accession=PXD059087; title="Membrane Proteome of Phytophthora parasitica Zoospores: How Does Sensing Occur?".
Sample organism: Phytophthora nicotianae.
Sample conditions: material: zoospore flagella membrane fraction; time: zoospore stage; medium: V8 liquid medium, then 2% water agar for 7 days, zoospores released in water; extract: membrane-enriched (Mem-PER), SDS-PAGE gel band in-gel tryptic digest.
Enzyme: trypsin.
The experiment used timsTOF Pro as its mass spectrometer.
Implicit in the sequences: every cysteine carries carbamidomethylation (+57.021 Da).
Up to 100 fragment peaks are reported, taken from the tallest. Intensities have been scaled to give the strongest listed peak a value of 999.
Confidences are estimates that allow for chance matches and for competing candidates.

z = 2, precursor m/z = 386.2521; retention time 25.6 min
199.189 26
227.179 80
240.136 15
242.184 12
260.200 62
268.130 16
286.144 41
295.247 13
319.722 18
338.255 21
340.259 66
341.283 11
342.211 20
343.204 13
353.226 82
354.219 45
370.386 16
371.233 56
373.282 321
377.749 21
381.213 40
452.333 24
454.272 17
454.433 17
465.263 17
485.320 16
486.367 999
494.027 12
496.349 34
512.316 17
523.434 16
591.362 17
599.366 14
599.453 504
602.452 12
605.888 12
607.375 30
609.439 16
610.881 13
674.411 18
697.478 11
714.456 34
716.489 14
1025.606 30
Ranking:
- GDIILLK [strong, 85%]
Formula: C36H66N8O10 | Mass error: -0.7 ppm | Explained intensity: 74% | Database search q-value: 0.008 | Neutral mass: 770.490 Da
Assignments: y2 = 260.200, y3 = 373.282, y4 = 486.367, y5 = 599.453, b3 = 286.144, b5 = 512.316, b3-H2O = 268.130, b4-H2O = 381.213, b6-H2O = 607.375, prec-NH3(2+) = 377.749, int(II) = 227.179